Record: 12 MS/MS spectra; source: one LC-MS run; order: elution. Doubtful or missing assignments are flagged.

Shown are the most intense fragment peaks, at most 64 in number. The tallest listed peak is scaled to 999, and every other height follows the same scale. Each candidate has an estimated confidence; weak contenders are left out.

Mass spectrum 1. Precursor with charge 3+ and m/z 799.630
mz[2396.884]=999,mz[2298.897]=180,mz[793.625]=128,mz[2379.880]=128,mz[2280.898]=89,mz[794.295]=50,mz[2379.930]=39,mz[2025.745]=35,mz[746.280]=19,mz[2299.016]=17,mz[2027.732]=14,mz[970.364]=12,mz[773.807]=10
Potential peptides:
* ENQS[Phospho]EGKGSDSDS[Phospho]EGDNPEKK (doubtful)
* ENQS[Phospho]EGKGSDS[Phospho]DSEGDNPEKK (doubtful)
* ENQSEGKGS[Phospho]DSDS[Phospho]EGDNPEKK (doubtful)
* ENQS[Phospho]EGKGS[Phospho]DSDSEGDNPEKK (doubtful)
Positional isomers that this scan does not fully resolve.
Peak identities (best match):
793.625 → prec-H2O(3+)
2025.745 → y18
2396.884 → prec

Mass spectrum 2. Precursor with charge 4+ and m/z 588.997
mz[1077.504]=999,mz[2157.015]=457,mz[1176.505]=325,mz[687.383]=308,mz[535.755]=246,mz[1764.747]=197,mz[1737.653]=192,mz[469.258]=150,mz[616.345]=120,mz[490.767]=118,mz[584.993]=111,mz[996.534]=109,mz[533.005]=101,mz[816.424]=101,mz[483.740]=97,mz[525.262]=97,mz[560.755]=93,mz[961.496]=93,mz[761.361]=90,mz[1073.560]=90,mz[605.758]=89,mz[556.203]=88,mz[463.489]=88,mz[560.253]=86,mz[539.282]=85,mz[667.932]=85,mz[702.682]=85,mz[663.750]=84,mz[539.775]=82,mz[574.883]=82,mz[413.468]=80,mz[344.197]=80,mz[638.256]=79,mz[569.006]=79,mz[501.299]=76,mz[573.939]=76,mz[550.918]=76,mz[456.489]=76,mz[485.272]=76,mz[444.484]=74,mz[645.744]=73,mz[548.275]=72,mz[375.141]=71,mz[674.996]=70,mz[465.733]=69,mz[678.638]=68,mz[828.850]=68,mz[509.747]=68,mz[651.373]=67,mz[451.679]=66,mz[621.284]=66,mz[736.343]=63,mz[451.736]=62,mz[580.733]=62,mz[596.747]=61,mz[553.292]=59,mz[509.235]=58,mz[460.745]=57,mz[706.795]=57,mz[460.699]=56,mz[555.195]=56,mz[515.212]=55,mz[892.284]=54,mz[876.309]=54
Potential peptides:
* HSTASHS[Phospho]S[Phospho]SHTSGIEADTKPR (doubtful)
* HSTASHS[Phospho]SS[Phospho]HTSGIEADTKPR (doubtful)
* HSTASHSS[Phospho]S[Phospho]HTSGIEADTKPR (doubtful)
* HSTASHS[Phospho]SSHT[Phospho]SGIEADTKPR (doubtful)
Positional isomers that this scan does not fully resolve.
Peak identities (best match):
344.197 → y6(2+)
456.489 → b12(3+)
556.203 → b15(3+)
616.345 → y5
621.284 → b6
663.750 → b13-H3PO4(2+)
687.383 → y6
816.424 → y7
1073.560 → y10
1737.653 → b16

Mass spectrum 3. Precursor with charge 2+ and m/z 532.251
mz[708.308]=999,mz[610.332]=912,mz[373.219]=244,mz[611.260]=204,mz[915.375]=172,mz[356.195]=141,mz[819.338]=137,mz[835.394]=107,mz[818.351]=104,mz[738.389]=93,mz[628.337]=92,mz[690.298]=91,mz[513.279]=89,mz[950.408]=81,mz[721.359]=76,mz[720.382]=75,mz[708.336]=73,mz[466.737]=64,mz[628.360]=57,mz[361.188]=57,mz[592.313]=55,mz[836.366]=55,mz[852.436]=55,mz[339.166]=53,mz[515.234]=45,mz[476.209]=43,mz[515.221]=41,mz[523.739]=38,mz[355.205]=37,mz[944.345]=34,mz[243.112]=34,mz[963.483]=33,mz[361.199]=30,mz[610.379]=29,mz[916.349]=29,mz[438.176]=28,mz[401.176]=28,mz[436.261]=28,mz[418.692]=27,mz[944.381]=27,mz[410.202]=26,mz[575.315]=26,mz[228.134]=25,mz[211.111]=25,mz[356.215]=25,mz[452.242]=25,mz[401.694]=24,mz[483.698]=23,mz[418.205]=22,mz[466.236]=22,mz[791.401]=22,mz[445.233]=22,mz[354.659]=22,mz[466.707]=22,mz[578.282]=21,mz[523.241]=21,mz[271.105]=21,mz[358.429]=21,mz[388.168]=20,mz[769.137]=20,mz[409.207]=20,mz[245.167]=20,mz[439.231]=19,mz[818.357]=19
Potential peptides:
* LNQPGT[Phospho]PTR (confident)
Peak identities:
211.111 → b2-NH3
228.134 → b2
339.166 → b3-NH3
354.659 → y6(2+)
355.205 → y3-H2O
356.195 → b3
373.219 → y3
418.692 → y7(2+)
466.707 → y8-H2O(2+)
513.279 → y5-H3PO4
523.241 → prec-H2O(2+)
523.739 → prec-NH3(2+)
610.332 → y6-H3PO4
611.260 → y5
690.298 → y6-H2O
708.308 → y6
738.389 → y7-H3PO4
791.401 → b8-H3PO4
818.357 → y7-H2O
819.338 → y7-NH3
836.366 → y7
852.436 → y8-H3PO4
950.408 → y8

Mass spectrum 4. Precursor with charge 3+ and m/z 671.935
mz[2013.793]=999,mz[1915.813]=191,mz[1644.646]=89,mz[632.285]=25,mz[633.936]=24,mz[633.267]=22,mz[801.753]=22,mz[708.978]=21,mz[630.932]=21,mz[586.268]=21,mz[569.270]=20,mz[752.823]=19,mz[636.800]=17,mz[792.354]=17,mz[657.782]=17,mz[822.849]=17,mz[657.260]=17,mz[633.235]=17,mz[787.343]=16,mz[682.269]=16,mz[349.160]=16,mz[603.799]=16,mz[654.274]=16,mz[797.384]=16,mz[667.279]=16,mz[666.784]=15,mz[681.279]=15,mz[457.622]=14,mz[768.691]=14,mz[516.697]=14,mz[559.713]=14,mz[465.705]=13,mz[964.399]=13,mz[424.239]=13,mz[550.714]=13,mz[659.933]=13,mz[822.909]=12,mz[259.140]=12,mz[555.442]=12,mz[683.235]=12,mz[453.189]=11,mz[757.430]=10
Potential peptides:
* T[Phospho]ERDTPGHGSGWAET[Phospho]PR (tentative)
* TERDT[Phospho]PGHGSGWAET[Phospho]PR (tentative)
* TERDTPGHGS[Phospho]GWAET[Phospho]PR (doubtful)
Positional isomers that this scan does not fully resolve.
Peak identities (best match):
453.189 → y3
550.714 → b10-H2O(2+)
559.713 → b10(2+)
632.285 → b12-H3PO4(2+)
681.279 → b12(2+)
683.235 → b5
1644.646 → b15-H3PO4
2013.793 → prec

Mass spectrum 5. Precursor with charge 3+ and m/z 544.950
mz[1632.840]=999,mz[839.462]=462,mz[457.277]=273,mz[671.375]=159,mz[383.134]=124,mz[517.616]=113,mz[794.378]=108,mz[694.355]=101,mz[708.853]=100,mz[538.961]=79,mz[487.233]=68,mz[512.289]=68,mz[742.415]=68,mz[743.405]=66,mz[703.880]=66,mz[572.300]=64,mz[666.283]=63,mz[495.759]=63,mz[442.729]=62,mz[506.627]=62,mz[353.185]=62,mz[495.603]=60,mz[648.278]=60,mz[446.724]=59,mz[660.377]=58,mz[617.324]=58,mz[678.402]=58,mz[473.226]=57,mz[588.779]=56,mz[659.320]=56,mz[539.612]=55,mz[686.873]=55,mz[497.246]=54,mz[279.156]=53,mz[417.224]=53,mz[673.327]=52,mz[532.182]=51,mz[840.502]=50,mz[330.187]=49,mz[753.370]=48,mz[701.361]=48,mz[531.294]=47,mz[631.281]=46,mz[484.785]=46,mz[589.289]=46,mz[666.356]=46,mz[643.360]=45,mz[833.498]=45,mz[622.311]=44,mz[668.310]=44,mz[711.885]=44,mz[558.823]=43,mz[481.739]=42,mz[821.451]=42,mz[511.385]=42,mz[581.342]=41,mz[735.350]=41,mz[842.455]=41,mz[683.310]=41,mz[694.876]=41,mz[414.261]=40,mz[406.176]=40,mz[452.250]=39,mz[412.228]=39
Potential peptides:
* KSS[Phospho]PSVKPAVDPAAAK (fairly confident)
* KS[Phospho]SPSVKPAVDPAAAK (doubtful)
Positional isomers that this scan does not fully resolve.
Peak identities (best match):
383.134 → b3
457.277 → y5
473.226 → b9-NH3(2+)
481.739 → b9(2+)
512.289 → prec-H3PO4(3+)
572.300 → y6
588.779 → b11(2+)
648.278 → b6-H2O
660.377 → y14-H3PO4(2+)
666.283 → b6
671.375 → y7
694.876 → b15-H3PO4(2+)
703.880 → y15-H3PO4(2+)
735.350 → b15-NH3(2+)
742.415 → y8
794.378 → b7
821.451 → y9-H2O
839.462 → y9
1632.840 → prec

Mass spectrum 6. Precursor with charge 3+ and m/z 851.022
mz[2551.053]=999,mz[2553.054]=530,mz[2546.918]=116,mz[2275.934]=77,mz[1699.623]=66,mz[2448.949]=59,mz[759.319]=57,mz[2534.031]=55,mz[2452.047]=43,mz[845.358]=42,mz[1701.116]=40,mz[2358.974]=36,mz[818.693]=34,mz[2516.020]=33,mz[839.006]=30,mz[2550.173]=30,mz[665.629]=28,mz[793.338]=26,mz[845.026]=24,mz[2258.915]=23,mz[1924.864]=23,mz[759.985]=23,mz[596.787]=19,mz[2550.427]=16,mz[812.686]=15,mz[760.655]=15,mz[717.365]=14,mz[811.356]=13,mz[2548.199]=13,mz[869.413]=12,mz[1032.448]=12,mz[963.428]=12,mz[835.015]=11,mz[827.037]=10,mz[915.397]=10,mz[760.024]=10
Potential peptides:
* SSTPSS[Phospho]PTGTSSSDSGGHHIGWGER (doubtful)
* SST[Phospho]PSSPTGTSSSDSGGHHIGWGER (doubtful)
* SSTPS[Phospho]SPTGTSSSDSGGHHIGWGER (doubtful)
* S[Phospho]STPSSPTGTSSSDSGGHHIGWGER (doubtful)
Positional isomers that this scan does not fully resolve.
Peak identities (best match):
596.787 → y11(2+)
717.365 → y6
759.319 → y22(3+)
845.026 → prec-H2O(3+)
845.358 → prec-NH3(3+)
1924.864 → y19
2258.915 → y22-NH3
2275.934 → y22
2358.974 → y23-H2O
2551.053 → prec

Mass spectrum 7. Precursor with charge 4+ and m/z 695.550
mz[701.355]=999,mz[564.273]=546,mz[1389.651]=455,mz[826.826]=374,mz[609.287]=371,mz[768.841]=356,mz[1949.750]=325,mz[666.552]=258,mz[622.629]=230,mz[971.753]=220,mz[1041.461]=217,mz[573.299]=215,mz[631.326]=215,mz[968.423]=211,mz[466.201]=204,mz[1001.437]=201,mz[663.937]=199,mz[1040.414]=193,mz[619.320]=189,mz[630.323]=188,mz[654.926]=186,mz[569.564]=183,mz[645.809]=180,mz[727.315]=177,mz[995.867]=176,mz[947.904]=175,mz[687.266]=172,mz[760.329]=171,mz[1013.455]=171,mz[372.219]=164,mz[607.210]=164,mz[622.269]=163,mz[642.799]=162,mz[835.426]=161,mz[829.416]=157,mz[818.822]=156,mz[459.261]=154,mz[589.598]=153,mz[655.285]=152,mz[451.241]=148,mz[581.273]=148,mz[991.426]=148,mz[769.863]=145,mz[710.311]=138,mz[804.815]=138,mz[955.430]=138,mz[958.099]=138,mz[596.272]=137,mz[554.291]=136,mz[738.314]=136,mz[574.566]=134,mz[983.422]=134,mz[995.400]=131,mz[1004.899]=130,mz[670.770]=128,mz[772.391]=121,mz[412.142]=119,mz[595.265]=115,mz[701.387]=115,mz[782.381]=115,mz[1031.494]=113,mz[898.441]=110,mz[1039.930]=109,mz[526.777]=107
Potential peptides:
* S[Phospho]RS[Phospho]HTSEGAHLDITPNSGAAGNSAGPK (doubtful)
* S[Phospho]RSHTS[Phospho]EGAHLDITPNSGAAGNSAGPK (doubtful)
* S[Phospho]RSHT[Phospho]SEGAHLDITPNSGAAGNSAGPK (doubtful)
* SRS[Phospho]HTS[Phospho]EGAHLDITPNSGAAGNSAGPK (doubtful)
Positional isomers that this scan does not fully resolve.
Peak identities (best match):
372.219 → y4
459.261 → y5
564.273 → y13(2+)
573.299 → y6
630.323 → y7
670.770 → b12-H3PO4(2+)
701.355 → y8
727.315 → b13-H3PO4(2+)
772.391 → y9
826.826 → b14(2+)
829.416 → y10
898.441 → y11-H2O
955.430 → b18-H3PO4(2+)
995.400 → b18-H2O(2+)
1013.455 → y12-NH3
1039.930 → b19(2+)

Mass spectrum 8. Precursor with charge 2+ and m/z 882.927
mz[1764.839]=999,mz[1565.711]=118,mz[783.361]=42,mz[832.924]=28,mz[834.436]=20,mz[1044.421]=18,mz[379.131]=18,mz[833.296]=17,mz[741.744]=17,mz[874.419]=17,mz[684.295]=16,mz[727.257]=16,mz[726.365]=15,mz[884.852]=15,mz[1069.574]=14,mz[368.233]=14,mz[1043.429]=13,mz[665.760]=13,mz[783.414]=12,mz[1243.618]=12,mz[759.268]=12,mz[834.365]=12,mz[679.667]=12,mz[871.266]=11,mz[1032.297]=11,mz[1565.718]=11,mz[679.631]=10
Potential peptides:
* KAPAGPSLEETSVSS[Phospho]PK (tentative)
* KAPAGPSLEETSVS[Phospho]SPK (doubtful)
* KAPAGPSLEETS[Phospho]VSSPK (doubtful)
Positional isomers that this scan does not fully resolve.
Peak identities (best match):
368.233 → b4
684.295 → y6
783.361 → y15(2+)
834.436 → b9-NH3
874.419 → prec-NH3(2+)
1043.429 → y9
1565.711 → y15
1764.839 → prec

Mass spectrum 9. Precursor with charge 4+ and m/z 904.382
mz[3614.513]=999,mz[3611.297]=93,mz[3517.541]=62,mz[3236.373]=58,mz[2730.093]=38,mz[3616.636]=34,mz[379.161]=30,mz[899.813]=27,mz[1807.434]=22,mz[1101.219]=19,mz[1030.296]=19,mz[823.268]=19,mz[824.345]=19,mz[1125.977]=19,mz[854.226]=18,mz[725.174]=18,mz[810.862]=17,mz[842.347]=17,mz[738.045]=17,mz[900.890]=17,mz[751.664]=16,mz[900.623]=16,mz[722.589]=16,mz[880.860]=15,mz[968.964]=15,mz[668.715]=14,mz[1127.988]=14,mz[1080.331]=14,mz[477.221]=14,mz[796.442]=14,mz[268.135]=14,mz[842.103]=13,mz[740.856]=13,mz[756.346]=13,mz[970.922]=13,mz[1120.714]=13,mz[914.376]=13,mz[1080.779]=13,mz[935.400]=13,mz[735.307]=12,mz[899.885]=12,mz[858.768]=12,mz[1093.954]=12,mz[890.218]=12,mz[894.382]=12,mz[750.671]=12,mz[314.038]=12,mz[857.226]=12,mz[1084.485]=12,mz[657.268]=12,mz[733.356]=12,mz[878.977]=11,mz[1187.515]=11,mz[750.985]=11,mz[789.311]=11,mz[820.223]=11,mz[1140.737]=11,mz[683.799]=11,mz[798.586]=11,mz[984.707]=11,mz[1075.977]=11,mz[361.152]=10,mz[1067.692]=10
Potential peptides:
* YSQPATSTHS[Phospho]PQPDPLPC[Carbamidomethyl]SAVAPS[Phospho]PGSDSHHGGK (doubtful)
* YSQPATSTHS[Phospho]PQPDPLPC[Carbamidomethyl]SAVAPSPGSDS[Phospho]HHGGK (doubtful)
* YSQPATSTHS[Phospho]PQPDPLPC[Carbamidomethyl]SAVAPSPGS[Phospho]DSHHGGK (doubtful)
Positional isomers that this scan does not fully resolve.
Peak identities (best match):
361.152 → b3-H2O
379.161 → b3
657.268 → y13(2+)
750.671 → y22(3+)
789.311 → b14(2+)
894.382 → b16(2+)
899.885 → prec-H2O(4+)
914.376 → y18(2+)
970.922 → y19(2+)
3236.373 → y31
3614.513 → prec

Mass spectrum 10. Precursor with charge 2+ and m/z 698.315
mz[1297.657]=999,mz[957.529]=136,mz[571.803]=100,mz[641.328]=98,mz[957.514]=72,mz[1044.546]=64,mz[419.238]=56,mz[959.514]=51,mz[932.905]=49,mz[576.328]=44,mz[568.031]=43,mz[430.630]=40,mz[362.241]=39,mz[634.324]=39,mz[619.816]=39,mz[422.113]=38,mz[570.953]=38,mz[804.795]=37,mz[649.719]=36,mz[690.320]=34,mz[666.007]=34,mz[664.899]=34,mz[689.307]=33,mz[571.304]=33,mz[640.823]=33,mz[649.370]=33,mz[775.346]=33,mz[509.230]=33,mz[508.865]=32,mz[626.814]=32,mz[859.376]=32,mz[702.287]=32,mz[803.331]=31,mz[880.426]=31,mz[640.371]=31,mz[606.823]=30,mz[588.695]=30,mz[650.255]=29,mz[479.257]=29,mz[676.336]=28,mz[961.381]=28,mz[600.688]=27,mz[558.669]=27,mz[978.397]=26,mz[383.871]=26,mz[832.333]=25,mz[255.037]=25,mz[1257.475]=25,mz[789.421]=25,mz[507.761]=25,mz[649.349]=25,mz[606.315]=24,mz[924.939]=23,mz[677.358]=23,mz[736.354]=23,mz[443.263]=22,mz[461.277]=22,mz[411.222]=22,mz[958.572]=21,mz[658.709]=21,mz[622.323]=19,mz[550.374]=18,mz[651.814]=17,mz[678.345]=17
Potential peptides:
* SS[Phospho]PSPALEQPFR (tentative)
* S[Phospho]SPSPALEQPFR (doubtful)
Positional isomers that this scan does not fully resolve.
Peak identities (best match):
255.037 → b2
419.238 → y3
479.257 → y8(2+)
509.230 → b6-H3PO4
571.304 → y10(2+)
622.323 → b7-H3PO4
676.336 → y5
689.307 → prec-H2O(2+)
702.287 → b7-H2O
789.421 → y6
957.514 → y8
1044.546 → y9

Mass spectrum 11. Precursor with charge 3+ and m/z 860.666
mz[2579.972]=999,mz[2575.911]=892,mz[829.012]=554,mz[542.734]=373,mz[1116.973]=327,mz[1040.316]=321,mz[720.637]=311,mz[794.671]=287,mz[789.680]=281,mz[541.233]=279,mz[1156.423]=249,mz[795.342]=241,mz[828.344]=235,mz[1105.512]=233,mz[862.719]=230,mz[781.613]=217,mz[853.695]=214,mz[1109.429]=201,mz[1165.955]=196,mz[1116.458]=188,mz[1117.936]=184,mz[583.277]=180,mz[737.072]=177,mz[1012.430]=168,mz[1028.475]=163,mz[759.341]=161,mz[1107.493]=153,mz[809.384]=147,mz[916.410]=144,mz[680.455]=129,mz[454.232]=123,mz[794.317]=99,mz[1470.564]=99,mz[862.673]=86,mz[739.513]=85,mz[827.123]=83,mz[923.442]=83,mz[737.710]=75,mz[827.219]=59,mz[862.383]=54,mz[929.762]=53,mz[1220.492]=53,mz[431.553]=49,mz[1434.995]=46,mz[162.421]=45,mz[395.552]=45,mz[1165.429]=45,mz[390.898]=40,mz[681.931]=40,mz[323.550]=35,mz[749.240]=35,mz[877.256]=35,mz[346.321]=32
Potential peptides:
* SYIGSNHSS[Phospho]LGSMS[Phospho]PSNMEGYSK (doubtful)
* SYIGSNHS[Phospho]SLGSMS[Phospho]PSNMEGYSK (doubtful)
* SYIGSNHSSLGS[Phospho]MS[Phospho]PSNMEGYSK (doubtful)
* SYIGS[Phospho]NHSSLGSMS[Phospho]PSNMEGYSK (doubtful)
Positional isomers that this scan does not fully resolve.
Peak identities (best match):
454.232 → y4
541.233 → y10-H3PO4(2+)
583.277 → y5
759.341 → b7
828.344 → y7
1012.430 → y9
1028.475 → b10-H3PO4
1109.429 → b10-NH3
1116.458 → y21-H3PO4(2+)
1156.423 → y21-H2O(2+)
1165.429 → y21(2+)
1470.564 → b14-H3PO4
2579.972 → prec

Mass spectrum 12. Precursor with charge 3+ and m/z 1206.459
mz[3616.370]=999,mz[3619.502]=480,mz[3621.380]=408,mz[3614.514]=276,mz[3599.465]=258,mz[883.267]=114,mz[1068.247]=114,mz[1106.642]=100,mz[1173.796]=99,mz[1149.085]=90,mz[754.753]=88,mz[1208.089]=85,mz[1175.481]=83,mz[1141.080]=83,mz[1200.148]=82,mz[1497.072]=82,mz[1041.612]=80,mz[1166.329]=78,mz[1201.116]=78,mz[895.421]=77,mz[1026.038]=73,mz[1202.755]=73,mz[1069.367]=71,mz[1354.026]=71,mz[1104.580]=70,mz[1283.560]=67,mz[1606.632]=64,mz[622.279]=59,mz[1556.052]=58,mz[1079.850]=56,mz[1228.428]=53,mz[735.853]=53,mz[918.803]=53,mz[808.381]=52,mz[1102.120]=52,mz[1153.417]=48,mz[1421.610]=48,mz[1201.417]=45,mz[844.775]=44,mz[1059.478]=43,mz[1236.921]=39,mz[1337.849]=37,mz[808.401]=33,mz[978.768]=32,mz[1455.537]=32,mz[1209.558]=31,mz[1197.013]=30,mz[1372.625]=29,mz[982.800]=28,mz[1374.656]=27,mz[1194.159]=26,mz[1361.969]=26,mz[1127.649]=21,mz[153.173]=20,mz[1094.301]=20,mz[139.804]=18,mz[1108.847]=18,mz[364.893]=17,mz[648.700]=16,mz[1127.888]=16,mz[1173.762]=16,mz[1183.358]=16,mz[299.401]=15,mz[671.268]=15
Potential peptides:
* RS[Phospho]SS[Phospho]EDDDLDVESDFDDASINSYSVSDGSTSR (doubtful)
* RSS[Phospho]S[Phospho]EDDDLDVESDFDDASINSYSVSDGSTSR (doubtful)
* RS[Phospho]S[Phospho]SEDDDLDVESDFDDASINSYSVSDGSTSR (doubtful)
* RS[Phospho]SSEDDDLDVES[Phospho]DFDDASINSYSVSDGSTSR (doubtful)
Positional isomers that this scan does not fully resolve.
Peak identities (best match):
622.279 → y6
754.753 → b12(2+)
808.381 → y8
895.421 → y9
1079.850 → b18(2+)
1173.796 → prec-H3PO4(3+)
1228.428 → b21-NH3(2+)
1236.921 → b21(2+)
1283.560 → y24(2+)
1361.969 → b23(2+)
1372.625 → y13
1556.052 → b27(2+)

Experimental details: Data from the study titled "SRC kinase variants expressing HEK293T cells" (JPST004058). Sample from Homo sapiens. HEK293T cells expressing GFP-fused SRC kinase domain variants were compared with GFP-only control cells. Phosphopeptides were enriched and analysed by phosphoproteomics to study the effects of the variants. Sample details: strain: HEK293T; material: cell lysate; extract: TiO2 phosphopeptide enrichment; genotype: GFP only (control). The digesting enzyme was trypsin.